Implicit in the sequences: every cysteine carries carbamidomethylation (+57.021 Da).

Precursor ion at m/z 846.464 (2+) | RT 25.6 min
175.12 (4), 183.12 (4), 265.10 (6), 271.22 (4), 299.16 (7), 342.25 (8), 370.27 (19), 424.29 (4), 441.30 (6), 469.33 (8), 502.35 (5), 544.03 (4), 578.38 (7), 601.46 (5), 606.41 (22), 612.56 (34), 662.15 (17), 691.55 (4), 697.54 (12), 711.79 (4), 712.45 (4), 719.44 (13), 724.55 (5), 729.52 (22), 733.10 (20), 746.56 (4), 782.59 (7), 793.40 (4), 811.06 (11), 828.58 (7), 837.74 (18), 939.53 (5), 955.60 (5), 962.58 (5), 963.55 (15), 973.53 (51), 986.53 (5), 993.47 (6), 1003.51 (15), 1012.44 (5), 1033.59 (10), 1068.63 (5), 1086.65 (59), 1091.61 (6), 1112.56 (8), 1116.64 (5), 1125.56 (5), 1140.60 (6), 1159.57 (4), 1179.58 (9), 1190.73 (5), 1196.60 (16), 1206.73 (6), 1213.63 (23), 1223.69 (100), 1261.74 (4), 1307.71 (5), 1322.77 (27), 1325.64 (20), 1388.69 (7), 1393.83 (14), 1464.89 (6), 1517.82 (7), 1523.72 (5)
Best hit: AGVAAVHIEDQVAQKR
Certainty: confident
Chemical formula: C72H122N24O23 | Share of listed intensity explained: 74% | Backbone bonds with an ion: 13 of 15 | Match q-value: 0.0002
Peak assignments: y1 at 175.12; a4 at 271.22; b4 at 299.16; a5 at 342.25; b5 at 370.27; a6 at 441.30; b6 at 469.33; y4 at 502.35; y9 2+ at 544.03; a7 at 578.38; y5 at 601.46; b7 at 606.41; y10 2+ at 612.56; y11 2+ at 662.15; a8 at 691.55; y12 2+ at 697.54; y6-NH3 at 712.45; b8 at 719.44; y6 at 729.52; y13 2+ at 733.10; y14 2+ at 782.59; y15 2+ at 811.06; p-H2O 2+ at 837.74; y8-H2O at 955.60; b10 at 963.55; y8 at 973.53; y9-H2O at 1068.63; y9 at 1086.65; b11 at 1091.61; b12 at 1190.73; y10-NH3 at 1206.73; y10 at 1223.69; b13 at 1261.74; y11 at 1322.77; y12 at 1393.83; y13 at 1464.89; b15 at 1517.82

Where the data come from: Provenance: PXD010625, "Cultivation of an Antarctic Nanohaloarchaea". The peptides result from digestion with trypsin. Instrument = Orbitrap Fusion Lumos. Low-resolution MS/MS; allow 0.5 m/z on fragment masses.